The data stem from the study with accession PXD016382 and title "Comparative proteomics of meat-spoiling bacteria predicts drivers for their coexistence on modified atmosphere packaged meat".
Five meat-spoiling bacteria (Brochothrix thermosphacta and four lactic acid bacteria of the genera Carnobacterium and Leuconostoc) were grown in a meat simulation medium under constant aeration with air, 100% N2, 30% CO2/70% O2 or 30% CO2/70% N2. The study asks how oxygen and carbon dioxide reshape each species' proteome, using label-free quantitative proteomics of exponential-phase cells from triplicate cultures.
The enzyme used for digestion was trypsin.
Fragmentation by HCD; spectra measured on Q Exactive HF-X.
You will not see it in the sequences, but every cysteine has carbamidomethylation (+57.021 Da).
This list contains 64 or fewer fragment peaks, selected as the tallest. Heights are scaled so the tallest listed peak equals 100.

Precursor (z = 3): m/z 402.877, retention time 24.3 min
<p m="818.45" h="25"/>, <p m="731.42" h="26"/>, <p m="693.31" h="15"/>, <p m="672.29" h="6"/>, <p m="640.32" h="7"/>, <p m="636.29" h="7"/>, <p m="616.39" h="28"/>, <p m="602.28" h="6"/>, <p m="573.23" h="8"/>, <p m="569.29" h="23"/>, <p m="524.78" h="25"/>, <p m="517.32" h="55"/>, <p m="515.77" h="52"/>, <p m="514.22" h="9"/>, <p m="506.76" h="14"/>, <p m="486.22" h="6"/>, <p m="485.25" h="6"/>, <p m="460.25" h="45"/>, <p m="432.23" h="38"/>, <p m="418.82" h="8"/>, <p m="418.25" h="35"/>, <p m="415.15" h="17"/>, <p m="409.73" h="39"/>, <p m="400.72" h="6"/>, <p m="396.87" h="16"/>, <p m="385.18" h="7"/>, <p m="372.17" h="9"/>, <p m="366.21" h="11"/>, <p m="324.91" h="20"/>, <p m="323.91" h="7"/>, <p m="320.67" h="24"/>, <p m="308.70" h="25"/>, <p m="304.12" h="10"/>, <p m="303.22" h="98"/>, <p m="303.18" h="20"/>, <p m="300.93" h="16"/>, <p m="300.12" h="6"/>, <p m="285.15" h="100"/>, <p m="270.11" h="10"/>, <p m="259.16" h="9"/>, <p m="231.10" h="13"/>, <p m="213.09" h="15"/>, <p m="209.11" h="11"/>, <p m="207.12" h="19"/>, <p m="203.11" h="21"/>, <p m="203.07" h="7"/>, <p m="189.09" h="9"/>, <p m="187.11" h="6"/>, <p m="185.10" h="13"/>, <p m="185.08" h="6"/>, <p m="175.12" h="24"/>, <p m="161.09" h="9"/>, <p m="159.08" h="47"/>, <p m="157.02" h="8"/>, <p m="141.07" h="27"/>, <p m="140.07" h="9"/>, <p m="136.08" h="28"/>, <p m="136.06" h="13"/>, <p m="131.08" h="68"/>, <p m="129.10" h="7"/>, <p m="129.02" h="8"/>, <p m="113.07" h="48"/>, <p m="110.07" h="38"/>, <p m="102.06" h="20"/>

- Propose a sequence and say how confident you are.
  GTETSDVVDKR
Estimated confidence: high

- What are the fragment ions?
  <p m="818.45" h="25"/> y7, <p m="731.42" h="26"/> y6, <p m="693.31" h="15"/> ?, <p m="672.29" h="6"/> b7-H2O, <p m="640.32" h="7"/> ?, <p m="636.29" h="7"/> ?, <p m="616.39" h="28"/> y5, <p m="602.28" h="6"/> ?, <p m="573.23" h="8"/> b6-H2O, <p m="569.29" h="23"/> ?, <p m="524.78" h="25"/> y9++, <p m="517.32" h="55"/> y4, <p m="515.77" h="52"/> y9-H2O++, <p m="514.22" h="9"/> ?, <p m="506.76" h="14"/> ?, <p m="486.22" h="6"/> ?, <p m="485.25" h="6"/> ?, <p m="460.25" h="45"/> y8++, <p m="432.23" h="38"/> ?, <p m="418.82" h="8"/> ?, <p m="418.25" h="35"/> y3, <p m="415.15" h="17"/> ?, <p m="409.73" h="39"/> y7++, <p m="400.72" h="6"/> y7-H2O++, <p m="396.87" h="16"/> p-H2O+++, <p m="385.18" h="7"/> ?, <p m="372.17" h="9"/> ?, <p m="366.21" h="11"/> y6++, <p m="324.91" h="20"/> ?, <p m="323.91" h="7"/> ?, <p m="320.67" h="24"/> ?, <p m="308.70" h="25"/> y5++, <p m="304.12" h="10"/> internal-TSD, <p m="303.22" h="98"/> y2, <p m="303.18" h="20"/> ?, <p m="300.93" h="16"/> ?, <p m="300.12" h="6"/> ?, <p m="285.15" h="100"/> ?, <p m="270.11" h="10"/> b3-H2O, <p m="259.16" h="9"/> y4++, <p m="231.10" h="13"/> internal-TE, <p m="213.09" h="15"/> internal-TE-H2O, <p m="209.11" h="11"/> ?, <p m="207.12" h="19"/> ?, <p m="203.11" h="21"/> internal-TE-CO, <p m="203.07" h="7"/> internal-SD, <p m="189.09" h="9"/> internal-TS, <p m="187.11" h="6"/> ?, <p m="185.10" h="13"/> ?, <p m="185.08" h="6"/> ?, <p m="175.12" h="24"/> y1, <p m="161.09" h="9"/> internal-TS-CO, <p m="159.08" h="47"/> b2, <p m="157.02" h="8"/> ?, <p m="141.07" h="27"/> b2-H2O, <p m="140.07" h="9"/> ?, <p m="136.08" h="28"/> ?, <p m="136.06" h="13"/> ?, <p m="131.08" h="68"/> a2, <p m="129.10" h="7"/> ?, <p m="129.02" h="8"/> ?, <p m="113.07" h="48"/> ?, <p m="110.07" h="38"/> ?, <p m="102.06" h="20"/> imm. E

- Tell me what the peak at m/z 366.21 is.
  At m/z 366.21: y6++, corresponding to the last 6 residues (DVVDKR), charge 2+.

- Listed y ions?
  y1, y2, y3, y4, y5, y6, y7, y8 and y9.

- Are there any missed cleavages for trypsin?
  Yes; the enzyme missed 1, after K10.